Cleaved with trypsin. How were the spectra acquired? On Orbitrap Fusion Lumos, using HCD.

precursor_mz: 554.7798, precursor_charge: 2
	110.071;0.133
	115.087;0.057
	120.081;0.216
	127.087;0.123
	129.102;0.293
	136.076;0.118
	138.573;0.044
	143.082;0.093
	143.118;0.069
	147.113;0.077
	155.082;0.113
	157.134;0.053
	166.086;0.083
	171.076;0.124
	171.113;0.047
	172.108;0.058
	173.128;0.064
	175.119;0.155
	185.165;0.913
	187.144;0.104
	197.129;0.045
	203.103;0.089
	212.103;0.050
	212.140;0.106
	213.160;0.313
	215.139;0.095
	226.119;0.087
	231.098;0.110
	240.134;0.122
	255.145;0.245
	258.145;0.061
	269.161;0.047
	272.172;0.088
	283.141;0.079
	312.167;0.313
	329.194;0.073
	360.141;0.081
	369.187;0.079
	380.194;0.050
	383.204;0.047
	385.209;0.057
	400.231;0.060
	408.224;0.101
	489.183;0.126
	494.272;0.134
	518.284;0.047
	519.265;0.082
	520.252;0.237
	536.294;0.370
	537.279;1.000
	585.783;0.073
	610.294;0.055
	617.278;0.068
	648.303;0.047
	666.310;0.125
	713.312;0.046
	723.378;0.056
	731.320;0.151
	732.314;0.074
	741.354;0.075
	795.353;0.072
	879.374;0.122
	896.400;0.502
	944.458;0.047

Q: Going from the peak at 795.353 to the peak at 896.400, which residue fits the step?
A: The gap is 101.047, which matches threonine (T), residue mass 101.048.

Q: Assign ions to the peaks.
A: 166.086 -> y1 +F, 408.224 -> y3 +KN, 666.310 -> y5 +EE, 795.353 -> y6 +E, 896.400 -> y7 +T, 213.160 -> b2 +VI, 648.303 -> y5-H2O, 879.374 -> y7-NH3, 185.165 -> a2, 360.141 -> TEE internal, 489.183 -> TEEE internal, 120.081 -> imm F

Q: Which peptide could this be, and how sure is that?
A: VITEEEKNF, firm, 99%